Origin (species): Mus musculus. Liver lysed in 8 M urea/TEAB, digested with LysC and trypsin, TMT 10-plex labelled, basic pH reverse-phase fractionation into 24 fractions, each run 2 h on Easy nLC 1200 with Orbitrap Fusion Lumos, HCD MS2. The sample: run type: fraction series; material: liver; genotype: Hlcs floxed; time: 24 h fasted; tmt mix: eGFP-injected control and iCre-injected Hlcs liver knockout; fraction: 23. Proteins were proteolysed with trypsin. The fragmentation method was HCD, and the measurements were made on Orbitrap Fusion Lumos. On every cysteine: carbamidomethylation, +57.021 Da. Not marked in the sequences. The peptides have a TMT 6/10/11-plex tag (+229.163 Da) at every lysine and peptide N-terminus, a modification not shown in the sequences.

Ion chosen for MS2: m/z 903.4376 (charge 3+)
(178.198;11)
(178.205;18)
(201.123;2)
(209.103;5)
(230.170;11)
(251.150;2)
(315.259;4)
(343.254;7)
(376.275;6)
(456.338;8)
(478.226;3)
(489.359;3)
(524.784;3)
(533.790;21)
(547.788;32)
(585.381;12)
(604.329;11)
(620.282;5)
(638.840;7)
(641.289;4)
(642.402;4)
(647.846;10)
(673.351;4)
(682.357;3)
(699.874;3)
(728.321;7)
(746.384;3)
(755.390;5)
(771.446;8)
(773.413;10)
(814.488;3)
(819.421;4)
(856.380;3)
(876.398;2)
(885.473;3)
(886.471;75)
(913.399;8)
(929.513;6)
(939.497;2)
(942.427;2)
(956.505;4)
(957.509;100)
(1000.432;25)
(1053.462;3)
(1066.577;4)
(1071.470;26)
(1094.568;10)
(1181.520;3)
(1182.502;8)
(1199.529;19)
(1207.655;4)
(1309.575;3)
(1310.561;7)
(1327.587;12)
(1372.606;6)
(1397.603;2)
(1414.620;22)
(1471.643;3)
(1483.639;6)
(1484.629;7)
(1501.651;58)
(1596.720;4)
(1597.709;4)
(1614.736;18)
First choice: LLEGEDAHLSSQQASGQSYSSRE (99%)
Modified residues: only the fixed ones; Elemental formula: C109[13C]4H179N32[15N]O44; Error: +0.8 ppm; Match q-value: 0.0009; Source protein: Keratin, type I cytoskeletal 16 (KRT16, P08779); Position in protein: 420-442; Residues the ladder does not order: S20-E23
Peak annotations: {"478.23": "y(4)", "641.29": "y(5)", "728.32": "y(6)", "856.38": "y(7)", "913.40": "y(8)", "1000.43": "y(9)", "1071.47": "y(10)", "1199.53": "y(11)", "1327.59": "y(12)", "1414.62": "y(13)", "1501.65": "y(14)", "1614.74": "y(15)", "876.40": "y(16)++", "343.25": "b(1)", "456.34": "b(2)", "585.38": "b(3)", "642.40": "b(4)", "771.45": "b(5)", "886.47": "b(6)", "957.51": "b(7)", "1094.57": "b(8)", "547.79": "b(8)++", "1207.66": "b(9)", "604.33": "b(9)++", "647.85": "b(10)++", "755.39": "b(12)++", "819.42": "b(13)++", "1053.46": "y(10)-H2O", "1181.52": "y(11)-H2O", "1182.50": "y(11)-NH3", "1309.58": "y(12)-H2O", "1310.56": "y(12)-NH3", "1397.60": "y(13)-NH3", "1483.64": "y(14)-H2O", "1484.63": "y(14)-NH3", "1596.72": "y(15)-H2O", "1597.71": "y(15)-NH3", "939.50": "b(7)-H2O", "638.84": "b(10)-H2O++", "682.36": "b(11)-H2O++", "746.38": "b(12)-H2O++", "315.26": "a(1)", "929.51": "a(7)", "1066.58": "a(8)", "201.12": "int. LS", "209.10": "int. AH", "251.15": "int. HL", "230.17": "cleaved tag"}